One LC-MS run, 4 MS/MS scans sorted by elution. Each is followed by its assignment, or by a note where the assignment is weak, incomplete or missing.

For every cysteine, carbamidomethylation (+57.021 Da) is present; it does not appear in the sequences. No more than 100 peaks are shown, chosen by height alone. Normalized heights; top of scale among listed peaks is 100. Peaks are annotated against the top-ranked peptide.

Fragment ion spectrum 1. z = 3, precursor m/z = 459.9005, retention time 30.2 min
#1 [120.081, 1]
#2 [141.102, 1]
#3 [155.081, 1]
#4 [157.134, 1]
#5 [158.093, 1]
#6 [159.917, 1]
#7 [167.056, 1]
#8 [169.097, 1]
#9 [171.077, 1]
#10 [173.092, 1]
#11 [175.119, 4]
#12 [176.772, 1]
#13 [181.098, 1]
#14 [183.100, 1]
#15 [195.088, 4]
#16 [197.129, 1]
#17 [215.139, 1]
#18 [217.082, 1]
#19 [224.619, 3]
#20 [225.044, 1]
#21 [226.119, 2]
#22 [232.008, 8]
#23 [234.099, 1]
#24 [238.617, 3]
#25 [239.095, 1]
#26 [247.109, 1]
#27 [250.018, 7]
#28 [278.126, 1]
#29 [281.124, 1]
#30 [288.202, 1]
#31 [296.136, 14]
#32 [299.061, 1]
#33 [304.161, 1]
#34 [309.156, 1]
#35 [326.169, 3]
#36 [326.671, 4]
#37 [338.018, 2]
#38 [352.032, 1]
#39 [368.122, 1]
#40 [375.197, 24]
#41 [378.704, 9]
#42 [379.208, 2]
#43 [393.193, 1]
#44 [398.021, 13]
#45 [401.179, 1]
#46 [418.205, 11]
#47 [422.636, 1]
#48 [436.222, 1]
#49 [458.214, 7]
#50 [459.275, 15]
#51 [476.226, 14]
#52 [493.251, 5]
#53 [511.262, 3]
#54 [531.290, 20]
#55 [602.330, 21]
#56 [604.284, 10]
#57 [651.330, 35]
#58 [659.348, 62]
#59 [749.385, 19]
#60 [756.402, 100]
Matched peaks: int. PG at 155.081, y1-NH3 at 158.093, y1 at 175.119, b2 at 195.088, int. QP at 226.119, b5-H2O^2+ at 238.617, b3-H2O at 278.126, b3 at 296.136, y2 at 304.161, y7^2+ at 378.704, y7^2+ isotope at 379.208, b4 at 393.193, y3-NH3 at 401.179, y3 at 418.205, b5-H2O at 476.226, y4 at 531.290, y5 at 602.330, b6-H2O at 604.284, y6 at 659.348, y7 at 756.402
Peptide candidates: {"GHTPTQPGALNQ[Deamidated]R": "95%"}
Precursor error: -0.0 ppm
Taxon: Homo sapiens
Neutral mass: 1376.680 Da
Stretches of unproven order: G1-H2, T5-Q6

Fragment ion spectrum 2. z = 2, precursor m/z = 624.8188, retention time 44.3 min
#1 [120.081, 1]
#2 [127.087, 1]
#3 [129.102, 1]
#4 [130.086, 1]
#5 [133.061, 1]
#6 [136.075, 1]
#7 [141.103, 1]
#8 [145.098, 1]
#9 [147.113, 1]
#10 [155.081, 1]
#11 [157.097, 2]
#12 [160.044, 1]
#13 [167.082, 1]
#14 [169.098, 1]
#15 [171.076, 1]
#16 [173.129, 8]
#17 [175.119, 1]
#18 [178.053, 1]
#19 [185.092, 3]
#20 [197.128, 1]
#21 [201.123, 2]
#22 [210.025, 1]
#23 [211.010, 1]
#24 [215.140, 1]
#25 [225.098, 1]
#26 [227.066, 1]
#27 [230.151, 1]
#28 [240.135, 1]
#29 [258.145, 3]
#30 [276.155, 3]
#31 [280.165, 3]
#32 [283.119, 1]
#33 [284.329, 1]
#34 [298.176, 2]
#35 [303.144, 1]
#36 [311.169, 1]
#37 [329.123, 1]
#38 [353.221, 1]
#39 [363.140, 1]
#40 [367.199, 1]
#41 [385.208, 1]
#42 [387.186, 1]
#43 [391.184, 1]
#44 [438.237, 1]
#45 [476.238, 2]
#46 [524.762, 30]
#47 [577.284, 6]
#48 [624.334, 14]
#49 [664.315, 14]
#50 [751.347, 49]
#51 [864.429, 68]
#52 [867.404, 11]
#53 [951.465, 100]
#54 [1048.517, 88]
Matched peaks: y1-H2O at 129.102, y1-NH3 at 130.086, y1 at 147.113, int. PS-CO at 157.097, int. PS-H2O at 167.082, a2 at 173.129, int. PS at 185.092, int. VP at 197.128, b2 at 201.123, y2-H2O at 258.145, y2 at 276.155, b3-H2O at 280.165, b3 at 298.176, b4-H2O at 367.199, b4 at 385.208, y3-H2O at 387.186, y4 at 476.238, y10^2+ at 524.762, y5 at 577.284, y6 at 664.315, y7 at 751.347, y8 at 864.429, y9 at 951.465, y10 at 1048.517
Peptide candidates: {"TVPSLSSTAEEK": "99%"}
Precursor error: -1.2 ppm
Taxon: Homo sapiens
Neutral mass: 1247.623 Da
Stretches of unproven order: T1-V2, A9-E10

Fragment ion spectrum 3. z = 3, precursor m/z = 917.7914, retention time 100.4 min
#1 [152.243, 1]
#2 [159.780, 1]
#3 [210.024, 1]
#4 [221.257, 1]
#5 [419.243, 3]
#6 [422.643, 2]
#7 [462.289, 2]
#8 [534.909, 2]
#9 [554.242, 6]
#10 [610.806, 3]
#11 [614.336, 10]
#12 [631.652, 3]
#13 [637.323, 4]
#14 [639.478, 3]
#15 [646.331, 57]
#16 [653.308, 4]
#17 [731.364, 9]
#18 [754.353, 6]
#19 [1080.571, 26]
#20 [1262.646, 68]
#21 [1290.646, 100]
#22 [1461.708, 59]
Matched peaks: y3 at 419.243, y11-CH4SO^2+ at 614.336, y11^2+ at 646.331, y13^2+ at 731.364, a14 at 1262.646, b14 at 1290.646, y13 at 1461.708
Peptide candidates: {"GPP[Oxidation]GRP[Oxidation]GLP[Oxidation]GADGLP[Oxidation]GP[Oxidation]PGTM[Oxidation]LMLPFR": "15%", "GP[Oxidation]P[Oxidation]GRP[Oxidation]GLPGADGLP[Oxidation]GPP[Oxidation]GTM[Oxidation]LMLPFR": "15%", "GP[Oxidation]P[Oxidation]GRP[Oxidation]GLPGADGLP[Oxidation]GP[Oxidation]P[Oxidation]GTMLMLPFR": "5%"}
The site of the modification is ambiguous.
Neutral mass: 2750.352 Da

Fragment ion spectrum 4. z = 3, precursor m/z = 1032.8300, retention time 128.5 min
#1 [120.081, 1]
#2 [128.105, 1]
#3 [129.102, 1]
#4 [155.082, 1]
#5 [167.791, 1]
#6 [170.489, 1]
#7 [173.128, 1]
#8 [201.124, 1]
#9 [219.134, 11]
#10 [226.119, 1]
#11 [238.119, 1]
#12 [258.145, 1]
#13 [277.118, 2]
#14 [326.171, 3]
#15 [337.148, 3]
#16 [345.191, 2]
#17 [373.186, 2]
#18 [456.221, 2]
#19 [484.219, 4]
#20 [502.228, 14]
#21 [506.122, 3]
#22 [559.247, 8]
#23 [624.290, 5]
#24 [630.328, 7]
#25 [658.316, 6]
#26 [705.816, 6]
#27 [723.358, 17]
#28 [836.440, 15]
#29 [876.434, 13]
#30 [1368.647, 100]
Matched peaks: imm F at 120.081, int. PG at 155.082, y2-H2O at 201.124, y2 at 219.134, int. PGA at 226.119, int. GVT at 258.145, int. FE at 277.118, int. PLD at 326.171, int. PGAF at 373.186, int. PGAFE at 502.228, int. PGAFEG at 559.247, b6 at 624.290, b7 at 723.358, b8 at 836.440, y9 at 876.434, b13 at 1368.647
Peptide candidates: {"GMNALHVLEMSANPLDNNGIEPGAFEGVTV": "60%"}
Neutral mass: 3095.468 Da

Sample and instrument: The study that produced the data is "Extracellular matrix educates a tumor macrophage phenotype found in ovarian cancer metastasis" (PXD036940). Sample species: Homo sapiens. Conditions of this sample: clinical group: ovarian cancer metastasis; extract: ECM enrichment, urea solubilization, trypsin digest. enzyme=trypsin. Which instrument? Q Exactive.